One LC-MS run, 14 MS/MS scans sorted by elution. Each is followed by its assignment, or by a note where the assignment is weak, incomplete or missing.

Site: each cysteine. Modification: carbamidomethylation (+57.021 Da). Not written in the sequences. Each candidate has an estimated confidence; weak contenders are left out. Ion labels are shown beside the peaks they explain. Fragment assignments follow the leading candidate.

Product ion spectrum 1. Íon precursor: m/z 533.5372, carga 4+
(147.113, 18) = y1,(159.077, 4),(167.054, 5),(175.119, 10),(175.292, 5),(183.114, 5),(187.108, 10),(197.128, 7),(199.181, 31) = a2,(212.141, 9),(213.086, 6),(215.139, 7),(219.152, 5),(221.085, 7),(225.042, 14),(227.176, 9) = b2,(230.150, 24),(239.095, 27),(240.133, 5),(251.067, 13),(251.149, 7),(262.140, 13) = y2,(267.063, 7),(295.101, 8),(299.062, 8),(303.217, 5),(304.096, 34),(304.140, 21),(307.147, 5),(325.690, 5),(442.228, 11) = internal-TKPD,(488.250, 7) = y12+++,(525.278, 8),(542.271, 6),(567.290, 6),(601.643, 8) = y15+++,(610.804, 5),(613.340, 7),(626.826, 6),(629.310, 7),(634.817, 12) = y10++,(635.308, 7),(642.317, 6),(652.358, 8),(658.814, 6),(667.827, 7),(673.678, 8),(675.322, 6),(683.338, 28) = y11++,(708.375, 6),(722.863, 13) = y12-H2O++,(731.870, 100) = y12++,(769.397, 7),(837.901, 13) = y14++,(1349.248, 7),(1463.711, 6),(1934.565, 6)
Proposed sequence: LLTKPDPPGYRPEKFEDK selected as M+1
Assignment confidence: good
Calculated monoisotopic mass: 2129.1157 Da
Backbone bonds with an ion: 8 of 17
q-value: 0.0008

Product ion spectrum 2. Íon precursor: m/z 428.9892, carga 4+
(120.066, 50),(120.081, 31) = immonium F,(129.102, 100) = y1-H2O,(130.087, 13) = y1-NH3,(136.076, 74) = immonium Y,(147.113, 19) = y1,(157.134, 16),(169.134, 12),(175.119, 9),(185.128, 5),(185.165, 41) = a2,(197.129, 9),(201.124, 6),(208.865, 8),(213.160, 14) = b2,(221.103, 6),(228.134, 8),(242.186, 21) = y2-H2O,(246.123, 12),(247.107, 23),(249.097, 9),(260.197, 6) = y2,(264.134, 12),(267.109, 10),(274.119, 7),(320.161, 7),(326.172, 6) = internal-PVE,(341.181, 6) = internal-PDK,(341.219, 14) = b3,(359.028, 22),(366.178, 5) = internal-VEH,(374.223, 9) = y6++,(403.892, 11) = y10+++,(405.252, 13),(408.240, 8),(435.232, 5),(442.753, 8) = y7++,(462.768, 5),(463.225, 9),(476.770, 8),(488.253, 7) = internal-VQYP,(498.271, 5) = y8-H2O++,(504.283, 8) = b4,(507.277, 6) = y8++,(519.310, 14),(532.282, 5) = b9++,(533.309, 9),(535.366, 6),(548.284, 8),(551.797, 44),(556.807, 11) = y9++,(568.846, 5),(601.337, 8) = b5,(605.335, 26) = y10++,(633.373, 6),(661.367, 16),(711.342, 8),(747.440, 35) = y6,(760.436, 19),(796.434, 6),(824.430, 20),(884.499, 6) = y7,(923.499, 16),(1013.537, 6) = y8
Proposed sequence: LVQYPVEHPDKFLK
Assignment confidence: firm
Calculated monoisotopic mass: 1711.9297 Da
Backbone bonds with an ion: 10 of 13
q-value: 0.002
Specificity: one end was not made by the enzyme

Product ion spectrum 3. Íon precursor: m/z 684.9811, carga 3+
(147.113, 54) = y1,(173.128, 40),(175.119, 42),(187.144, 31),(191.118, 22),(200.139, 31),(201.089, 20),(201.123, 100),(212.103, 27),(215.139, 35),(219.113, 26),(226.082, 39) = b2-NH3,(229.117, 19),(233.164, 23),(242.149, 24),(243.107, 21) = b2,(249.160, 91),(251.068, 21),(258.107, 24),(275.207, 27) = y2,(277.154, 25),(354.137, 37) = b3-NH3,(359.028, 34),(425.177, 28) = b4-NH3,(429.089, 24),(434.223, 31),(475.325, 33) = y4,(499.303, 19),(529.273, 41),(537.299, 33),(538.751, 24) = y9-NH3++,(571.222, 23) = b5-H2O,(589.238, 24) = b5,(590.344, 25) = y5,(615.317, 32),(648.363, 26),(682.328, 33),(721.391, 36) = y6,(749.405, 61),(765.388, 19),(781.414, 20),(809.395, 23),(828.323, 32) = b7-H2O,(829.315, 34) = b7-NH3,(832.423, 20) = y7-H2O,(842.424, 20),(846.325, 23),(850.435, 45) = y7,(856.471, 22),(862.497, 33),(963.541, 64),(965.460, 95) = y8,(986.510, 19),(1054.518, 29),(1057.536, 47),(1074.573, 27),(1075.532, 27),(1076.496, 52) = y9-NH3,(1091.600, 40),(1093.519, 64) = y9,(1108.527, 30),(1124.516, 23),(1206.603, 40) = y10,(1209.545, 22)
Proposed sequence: QNQAM(+15.99)QELQDEMDSLKK selected as M+1
Assignment confidence: good
Also possible: QNQAM(+15.99)Q(+0.98)ELQDEMDSLKK, speculative
Either deamidation, or the instrument picked a heavier isotope.
Calculated monoisotopic mass: 2050.9300 Da
Backbone bonds with an ion: 11 of 16
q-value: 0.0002

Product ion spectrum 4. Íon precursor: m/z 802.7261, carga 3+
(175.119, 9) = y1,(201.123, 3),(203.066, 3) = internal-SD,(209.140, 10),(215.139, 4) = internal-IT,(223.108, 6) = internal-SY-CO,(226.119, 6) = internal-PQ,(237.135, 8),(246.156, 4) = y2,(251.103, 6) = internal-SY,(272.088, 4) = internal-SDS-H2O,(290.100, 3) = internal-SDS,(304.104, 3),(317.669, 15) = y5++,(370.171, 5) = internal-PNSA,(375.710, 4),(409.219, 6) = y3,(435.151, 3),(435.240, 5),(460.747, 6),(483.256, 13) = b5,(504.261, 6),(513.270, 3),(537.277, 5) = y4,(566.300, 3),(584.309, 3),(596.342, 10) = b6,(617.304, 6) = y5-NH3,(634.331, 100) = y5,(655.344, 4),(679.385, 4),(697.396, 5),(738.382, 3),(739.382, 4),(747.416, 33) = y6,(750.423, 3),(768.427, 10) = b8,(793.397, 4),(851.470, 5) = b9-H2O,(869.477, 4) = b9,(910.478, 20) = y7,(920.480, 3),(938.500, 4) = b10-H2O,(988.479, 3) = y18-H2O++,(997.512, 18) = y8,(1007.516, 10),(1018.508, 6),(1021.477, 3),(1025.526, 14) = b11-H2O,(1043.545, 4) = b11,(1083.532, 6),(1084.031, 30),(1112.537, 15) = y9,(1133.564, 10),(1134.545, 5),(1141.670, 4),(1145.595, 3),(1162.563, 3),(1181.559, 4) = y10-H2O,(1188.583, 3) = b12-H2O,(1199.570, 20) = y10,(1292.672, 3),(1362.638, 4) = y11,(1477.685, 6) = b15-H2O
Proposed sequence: IPNSAITATSSYSDSYLPQYAR selected as M+1
Assignment confidence: firm
Calculated monoisotopic mass: 2404.1547 Da
Backbone bonds with an ion: 15 of 21
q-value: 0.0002

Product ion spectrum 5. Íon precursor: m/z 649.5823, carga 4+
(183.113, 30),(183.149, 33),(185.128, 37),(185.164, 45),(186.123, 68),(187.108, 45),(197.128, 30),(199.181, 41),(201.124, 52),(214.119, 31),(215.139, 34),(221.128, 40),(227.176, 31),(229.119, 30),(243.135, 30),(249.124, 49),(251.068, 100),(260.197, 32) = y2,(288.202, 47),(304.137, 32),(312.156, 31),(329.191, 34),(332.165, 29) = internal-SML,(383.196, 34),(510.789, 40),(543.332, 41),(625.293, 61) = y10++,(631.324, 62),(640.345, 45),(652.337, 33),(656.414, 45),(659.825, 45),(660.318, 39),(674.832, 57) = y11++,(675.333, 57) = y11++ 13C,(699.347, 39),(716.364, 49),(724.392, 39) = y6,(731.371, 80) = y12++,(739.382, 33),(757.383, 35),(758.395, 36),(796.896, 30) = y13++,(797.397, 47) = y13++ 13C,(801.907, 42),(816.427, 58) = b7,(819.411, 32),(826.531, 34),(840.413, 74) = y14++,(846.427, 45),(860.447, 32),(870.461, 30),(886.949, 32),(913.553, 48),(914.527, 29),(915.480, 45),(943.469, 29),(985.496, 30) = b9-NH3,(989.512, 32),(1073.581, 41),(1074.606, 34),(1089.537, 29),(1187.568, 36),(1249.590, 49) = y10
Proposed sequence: IKMNVTEVSMLVCDHITEAYLK selected as M+1
Assignment confidence: good
Calculated monoisotopic mass: 2593.2954 Da
Backbone bonds with an ion: 8 of 21
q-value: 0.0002

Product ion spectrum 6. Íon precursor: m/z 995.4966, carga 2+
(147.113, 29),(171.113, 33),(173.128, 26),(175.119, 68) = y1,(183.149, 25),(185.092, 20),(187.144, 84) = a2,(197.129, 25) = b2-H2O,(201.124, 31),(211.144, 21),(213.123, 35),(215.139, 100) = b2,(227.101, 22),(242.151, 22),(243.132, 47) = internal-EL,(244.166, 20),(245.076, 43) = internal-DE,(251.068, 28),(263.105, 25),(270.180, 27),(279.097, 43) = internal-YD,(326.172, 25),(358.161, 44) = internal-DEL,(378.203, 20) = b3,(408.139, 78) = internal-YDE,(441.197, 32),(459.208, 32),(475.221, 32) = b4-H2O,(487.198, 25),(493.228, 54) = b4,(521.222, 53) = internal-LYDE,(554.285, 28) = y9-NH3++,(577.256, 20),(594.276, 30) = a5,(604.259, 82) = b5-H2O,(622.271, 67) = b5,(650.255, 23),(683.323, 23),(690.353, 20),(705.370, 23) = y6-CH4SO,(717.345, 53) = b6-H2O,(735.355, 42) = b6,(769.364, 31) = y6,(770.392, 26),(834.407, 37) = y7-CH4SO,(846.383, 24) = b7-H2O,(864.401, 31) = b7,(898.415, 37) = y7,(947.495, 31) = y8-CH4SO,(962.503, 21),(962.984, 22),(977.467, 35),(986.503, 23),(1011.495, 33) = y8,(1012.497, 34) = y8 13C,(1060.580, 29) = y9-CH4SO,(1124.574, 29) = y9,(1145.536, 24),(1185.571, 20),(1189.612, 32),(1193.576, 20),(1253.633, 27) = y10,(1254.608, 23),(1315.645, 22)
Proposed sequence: TLYDELELIEGM(+15.99)KFDR selected as M+2
Assignment confidence: firm
Calculated monoisotopic mass: 1986.9608 Da
Backbone bonds with an ion: 10 of 15
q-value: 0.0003

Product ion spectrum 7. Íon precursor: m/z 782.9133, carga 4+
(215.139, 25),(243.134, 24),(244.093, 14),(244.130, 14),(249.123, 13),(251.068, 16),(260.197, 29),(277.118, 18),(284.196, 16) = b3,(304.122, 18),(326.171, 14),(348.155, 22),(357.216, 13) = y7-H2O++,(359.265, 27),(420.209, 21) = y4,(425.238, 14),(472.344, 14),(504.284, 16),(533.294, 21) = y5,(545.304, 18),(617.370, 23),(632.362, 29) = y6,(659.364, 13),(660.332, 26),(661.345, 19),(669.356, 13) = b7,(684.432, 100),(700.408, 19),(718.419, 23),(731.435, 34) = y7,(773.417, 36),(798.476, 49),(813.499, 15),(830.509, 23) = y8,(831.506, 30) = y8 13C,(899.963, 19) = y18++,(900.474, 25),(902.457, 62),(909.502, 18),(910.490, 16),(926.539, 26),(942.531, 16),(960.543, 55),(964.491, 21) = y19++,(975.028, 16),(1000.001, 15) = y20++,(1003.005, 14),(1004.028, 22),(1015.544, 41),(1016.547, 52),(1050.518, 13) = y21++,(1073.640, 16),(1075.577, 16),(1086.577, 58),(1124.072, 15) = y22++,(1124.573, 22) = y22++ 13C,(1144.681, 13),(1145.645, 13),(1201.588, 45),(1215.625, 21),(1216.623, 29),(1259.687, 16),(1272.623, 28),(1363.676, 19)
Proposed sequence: ALVAADQIVFTAEGGDRPDASNVVVVITDGK selected as M+1
Assignment confidence: good
Calculated monoisotopic mass: 3126.6197 Da
Backbone bonds with an ion: 12 of 30
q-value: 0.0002

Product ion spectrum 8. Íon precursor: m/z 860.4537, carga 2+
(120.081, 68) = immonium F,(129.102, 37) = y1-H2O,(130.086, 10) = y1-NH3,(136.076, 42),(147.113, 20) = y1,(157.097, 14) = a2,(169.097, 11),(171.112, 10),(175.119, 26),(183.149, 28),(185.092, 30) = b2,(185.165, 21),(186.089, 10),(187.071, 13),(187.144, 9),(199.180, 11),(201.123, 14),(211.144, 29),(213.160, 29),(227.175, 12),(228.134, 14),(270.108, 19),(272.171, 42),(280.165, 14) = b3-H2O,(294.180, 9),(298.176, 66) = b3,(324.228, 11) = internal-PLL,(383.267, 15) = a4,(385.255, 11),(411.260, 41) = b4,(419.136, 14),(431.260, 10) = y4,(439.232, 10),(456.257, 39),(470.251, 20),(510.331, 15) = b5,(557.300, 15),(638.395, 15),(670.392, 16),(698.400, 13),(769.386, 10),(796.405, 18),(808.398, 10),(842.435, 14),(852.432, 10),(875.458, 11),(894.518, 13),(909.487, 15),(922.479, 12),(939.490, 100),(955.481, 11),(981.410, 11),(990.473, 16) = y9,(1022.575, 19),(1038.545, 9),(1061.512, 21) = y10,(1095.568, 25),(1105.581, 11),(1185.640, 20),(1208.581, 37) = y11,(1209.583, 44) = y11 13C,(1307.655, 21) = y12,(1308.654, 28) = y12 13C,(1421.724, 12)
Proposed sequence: SPLLVFADSDLENAVK selected as M+2
Assignment confidence: firm
Calculated monoisotopic mass: 1716.8934 Da
Backbone bonds with an ion: 8 of 15
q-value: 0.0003

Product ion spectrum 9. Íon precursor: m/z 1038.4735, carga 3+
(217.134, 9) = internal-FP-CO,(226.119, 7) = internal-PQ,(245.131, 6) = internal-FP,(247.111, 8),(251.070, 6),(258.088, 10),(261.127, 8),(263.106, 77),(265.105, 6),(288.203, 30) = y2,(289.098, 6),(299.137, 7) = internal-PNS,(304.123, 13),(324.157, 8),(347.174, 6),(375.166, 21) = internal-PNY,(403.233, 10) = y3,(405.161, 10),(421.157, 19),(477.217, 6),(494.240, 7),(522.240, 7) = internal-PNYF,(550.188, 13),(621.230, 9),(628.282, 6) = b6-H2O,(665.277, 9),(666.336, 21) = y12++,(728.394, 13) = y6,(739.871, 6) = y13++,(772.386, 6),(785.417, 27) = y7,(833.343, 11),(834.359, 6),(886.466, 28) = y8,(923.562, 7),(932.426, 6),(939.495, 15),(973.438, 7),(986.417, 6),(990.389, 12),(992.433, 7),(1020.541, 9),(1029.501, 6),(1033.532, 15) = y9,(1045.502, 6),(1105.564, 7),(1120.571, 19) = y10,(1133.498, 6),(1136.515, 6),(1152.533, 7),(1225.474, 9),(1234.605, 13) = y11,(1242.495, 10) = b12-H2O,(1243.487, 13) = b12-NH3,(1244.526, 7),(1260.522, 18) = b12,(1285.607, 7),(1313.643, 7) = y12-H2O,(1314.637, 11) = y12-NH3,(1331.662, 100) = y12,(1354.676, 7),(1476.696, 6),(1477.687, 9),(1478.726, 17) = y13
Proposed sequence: DGPQTFDNQEGAPNYFPNSFTGPLDDLR selected as M+1
Assignment confidence: good
Calculated monoisotopic mass: 3111.3846 Da
Backbone bonds with an ion: 11 of 27
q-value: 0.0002

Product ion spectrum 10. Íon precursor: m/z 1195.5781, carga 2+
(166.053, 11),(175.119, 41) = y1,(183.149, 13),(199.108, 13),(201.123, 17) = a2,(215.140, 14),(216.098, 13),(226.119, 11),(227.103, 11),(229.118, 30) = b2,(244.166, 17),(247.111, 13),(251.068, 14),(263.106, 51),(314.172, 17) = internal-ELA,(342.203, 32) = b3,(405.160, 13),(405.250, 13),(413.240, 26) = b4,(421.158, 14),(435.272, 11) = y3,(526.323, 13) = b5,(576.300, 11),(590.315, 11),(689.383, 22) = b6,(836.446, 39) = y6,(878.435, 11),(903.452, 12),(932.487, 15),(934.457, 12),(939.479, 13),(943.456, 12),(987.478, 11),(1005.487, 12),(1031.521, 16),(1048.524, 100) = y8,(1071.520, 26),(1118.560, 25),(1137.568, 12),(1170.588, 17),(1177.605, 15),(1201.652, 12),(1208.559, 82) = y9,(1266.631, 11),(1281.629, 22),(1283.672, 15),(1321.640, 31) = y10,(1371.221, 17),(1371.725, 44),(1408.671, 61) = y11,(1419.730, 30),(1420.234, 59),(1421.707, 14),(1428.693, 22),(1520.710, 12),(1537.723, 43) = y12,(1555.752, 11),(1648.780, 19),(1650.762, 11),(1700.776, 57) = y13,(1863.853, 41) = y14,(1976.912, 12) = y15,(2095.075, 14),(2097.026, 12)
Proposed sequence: VELALYYESLCPDCQLFIR selected as M+1
Assignment confidence: firm
Calculated monoisotopic mass: 2388.1494 Da
Backbone bonds with an ion: 13 of 18
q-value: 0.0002

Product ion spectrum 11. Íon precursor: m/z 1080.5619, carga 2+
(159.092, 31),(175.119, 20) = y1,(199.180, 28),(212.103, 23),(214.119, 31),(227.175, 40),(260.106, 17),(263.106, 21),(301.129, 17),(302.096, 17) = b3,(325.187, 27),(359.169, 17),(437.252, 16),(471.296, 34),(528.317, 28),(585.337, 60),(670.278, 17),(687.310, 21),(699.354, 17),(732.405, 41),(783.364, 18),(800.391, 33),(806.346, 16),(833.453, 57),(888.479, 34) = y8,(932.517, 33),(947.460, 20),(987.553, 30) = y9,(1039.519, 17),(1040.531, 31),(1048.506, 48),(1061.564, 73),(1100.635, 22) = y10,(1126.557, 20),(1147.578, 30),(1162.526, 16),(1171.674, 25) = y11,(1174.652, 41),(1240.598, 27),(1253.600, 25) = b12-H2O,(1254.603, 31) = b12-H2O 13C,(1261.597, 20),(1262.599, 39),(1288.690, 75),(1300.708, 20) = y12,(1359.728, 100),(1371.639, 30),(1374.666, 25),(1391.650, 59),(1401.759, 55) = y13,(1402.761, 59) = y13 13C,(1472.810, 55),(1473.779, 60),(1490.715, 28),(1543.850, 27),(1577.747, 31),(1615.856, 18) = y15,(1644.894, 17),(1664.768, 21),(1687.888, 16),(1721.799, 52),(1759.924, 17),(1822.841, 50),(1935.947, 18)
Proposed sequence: GEDLEN(+0.98)VTEAIVSEGLVEVR selected as M+1
Assignment confidence: tentative
Also possible: GEDLENVTEAIVSEGLVEVR selected as M+2, tentative
Either deamidation, or the instrument picked a heavier isotope.

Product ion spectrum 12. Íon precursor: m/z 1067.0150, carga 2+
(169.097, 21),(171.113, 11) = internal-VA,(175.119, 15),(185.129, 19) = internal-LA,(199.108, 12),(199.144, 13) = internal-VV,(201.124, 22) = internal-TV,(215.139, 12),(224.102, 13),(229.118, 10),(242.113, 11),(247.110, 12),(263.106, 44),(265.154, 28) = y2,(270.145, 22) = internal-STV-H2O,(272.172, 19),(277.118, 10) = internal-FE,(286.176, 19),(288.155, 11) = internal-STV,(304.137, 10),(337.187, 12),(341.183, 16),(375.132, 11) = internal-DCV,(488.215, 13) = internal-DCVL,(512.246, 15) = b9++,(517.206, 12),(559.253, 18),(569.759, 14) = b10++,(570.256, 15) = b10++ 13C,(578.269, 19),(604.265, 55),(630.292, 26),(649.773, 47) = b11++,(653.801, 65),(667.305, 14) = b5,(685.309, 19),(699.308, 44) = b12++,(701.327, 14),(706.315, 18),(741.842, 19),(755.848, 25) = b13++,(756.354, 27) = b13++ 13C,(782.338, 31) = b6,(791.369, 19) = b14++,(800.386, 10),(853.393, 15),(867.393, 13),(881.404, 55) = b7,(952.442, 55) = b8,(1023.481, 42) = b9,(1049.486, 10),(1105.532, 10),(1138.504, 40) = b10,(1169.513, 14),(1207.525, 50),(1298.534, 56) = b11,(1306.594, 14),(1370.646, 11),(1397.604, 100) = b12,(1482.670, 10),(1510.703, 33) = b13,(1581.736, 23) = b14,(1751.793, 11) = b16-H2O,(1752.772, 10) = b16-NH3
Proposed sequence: KFEFDDVAADCVLASTVVF
Assignment confidence: good
Calculated monoisotopic mass: 2132.0136 Da
Backbone bonds with an ion: 11 of 18
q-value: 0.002
Specificity: one end was not made by the enzyme

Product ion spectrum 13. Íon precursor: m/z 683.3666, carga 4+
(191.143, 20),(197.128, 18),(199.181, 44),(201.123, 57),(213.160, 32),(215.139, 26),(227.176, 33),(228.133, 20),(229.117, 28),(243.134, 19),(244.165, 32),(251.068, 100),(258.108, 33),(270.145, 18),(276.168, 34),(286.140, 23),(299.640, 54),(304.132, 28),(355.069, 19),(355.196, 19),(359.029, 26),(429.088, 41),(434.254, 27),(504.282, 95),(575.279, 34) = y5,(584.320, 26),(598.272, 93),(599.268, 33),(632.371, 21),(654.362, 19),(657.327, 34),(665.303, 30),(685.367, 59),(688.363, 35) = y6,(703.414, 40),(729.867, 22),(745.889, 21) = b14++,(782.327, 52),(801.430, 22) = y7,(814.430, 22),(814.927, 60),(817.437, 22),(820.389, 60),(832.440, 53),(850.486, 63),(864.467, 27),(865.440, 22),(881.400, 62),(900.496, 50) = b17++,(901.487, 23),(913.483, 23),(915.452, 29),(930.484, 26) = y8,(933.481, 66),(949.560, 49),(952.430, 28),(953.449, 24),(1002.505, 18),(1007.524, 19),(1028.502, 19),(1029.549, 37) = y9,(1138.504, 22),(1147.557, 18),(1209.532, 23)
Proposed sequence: SVGLVVDLHFHGTQPIVELLDDVAR selected as M+1
Assignment confidence: good
Calculated monoisotopic mass: 2728.4548 Da
Backbone bonds with an ion: 6 of 24

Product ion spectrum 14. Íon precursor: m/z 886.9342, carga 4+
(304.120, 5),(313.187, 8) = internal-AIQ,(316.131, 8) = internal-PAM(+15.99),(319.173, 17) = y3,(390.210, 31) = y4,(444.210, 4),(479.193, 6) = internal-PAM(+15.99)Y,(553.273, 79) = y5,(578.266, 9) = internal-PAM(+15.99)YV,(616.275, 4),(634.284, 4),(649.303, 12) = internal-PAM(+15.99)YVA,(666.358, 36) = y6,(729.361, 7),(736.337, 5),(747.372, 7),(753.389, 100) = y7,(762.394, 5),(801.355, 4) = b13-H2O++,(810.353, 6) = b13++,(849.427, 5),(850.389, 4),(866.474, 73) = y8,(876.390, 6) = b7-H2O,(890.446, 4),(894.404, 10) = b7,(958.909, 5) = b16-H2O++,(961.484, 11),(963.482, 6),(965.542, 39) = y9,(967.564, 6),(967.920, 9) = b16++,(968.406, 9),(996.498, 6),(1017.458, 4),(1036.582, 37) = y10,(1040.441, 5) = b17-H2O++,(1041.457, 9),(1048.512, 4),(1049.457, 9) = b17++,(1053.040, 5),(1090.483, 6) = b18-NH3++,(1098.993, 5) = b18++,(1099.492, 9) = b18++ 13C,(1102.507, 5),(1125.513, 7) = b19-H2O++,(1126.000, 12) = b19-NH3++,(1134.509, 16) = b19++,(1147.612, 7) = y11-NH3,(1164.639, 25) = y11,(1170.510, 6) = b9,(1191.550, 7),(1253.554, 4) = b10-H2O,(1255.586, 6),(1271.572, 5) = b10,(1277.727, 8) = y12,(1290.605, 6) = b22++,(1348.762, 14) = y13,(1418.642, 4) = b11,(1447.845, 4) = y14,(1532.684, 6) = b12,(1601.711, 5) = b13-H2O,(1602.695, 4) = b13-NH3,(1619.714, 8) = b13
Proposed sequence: EKM(+31.99)TQIMFETFNSPAM(+15.99)YVAIQAVLSLYASGR
Assignment confidence: tentative
Also possible: EKMTQIM(+31.99)FETFNSPAM(+15.99)YVAIQAVLSLYASGR, tentative
The doubt is over which residue is modified.

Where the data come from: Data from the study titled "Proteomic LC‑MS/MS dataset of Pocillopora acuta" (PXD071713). Source species: Pocillopora acuta. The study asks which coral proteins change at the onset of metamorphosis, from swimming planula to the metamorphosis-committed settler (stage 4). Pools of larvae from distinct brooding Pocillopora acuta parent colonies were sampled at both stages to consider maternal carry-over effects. Conditions of this sample: material: whole larvae (pool of 10); time: planula larva. Proteins were cut into peptides with trypsin. The peptide ions were fragmented by HCD; the mass spectrometer was Q Exactive HF.